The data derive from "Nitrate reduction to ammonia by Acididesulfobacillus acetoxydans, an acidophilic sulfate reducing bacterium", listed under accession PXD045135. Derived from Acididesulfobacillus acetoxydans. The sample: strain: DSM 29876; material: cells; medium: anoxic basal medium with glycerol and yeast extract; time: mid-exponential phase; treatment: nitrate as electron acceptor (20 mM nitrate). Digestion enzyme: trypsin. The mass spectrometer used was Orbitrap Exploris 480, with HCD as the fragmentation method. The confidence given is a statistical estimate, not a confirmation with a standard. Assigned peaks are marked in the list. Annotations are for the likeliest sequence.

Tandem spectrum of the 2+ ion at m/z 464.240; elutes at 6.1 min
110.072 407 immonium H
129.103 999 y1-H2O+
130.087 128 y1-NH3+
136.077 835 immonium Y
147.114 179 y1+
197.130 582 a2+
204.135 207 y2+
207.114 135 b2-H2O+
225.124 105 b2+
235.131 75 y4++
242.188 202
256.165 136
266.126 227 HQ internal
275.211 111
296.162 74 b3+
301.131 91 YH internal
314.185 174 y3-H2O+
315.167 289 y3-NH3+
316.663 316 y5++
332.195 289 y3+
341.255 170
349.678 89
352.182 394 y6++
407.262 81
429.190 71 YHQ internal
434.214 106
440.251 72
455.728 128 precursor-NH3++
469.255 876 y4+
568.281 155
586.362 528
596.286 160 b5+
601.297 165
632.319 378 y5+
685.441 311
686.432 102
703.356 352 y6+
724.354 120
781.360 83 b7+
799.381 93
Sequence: (pyro)-ELAYHQGK
Estimated confidence: moderate, 70%